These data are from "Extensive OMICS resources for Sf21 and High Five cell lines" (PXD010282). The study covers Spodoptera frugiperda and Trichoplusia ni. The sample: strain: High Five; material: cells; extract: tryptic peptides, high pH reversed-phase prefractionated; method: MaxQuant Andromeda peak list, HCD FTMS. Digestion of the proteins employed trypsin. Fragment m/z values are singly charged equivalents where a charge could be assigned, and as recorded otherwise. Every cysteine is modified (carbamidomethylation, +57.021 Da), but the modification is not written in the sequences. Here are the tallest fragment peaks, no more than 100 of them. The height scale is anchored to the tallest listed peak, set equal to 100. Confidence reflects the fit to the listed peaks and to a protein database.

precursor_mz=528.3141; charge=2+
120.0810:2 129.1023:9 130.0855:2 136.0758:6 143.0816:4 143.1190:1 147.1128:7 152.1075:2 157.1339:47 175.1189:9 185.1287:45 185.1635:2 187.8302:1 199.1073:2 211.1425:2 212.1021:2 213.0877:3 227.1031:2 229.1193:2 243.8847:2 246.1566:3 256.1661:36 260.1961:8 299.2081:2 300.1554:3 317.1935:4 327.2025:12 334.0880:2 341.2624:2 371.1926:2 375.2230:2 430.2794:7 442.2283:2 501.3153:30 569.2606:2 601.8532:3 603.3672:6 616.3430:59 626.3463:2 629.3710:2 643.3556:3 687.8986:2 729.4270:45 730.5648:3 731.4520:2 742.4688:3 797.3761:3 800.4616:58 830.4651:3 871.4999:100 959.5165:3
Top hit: ALAALDALAAR
Certainty: confident, 99%
Theoretical neutral mass: 1054.6135 Da
Error: +0.1 ppm
Observed mass: 1054.614 Da
Explained peaks:
* 143.0816 = AA internal
* 157.1339 = a2
* 175.1189 = y1
* 185.1287 = b2
* 229.1193 = LD internal
* 246.1566 = y2
* 256.1661 = b3
* 299.2081 = a4
* 300.1554 = ALD internal
* 317.1935 = y3
* 327.2025 = b4
* 371.1926 = AALD internal
* 430.2794 = y4
* 501.3153 = y5
* 616.3430 = y6
* 626.3463 = b7
* 729.4270 = y7
* 800.4616 = y8
* 871.4999 = y9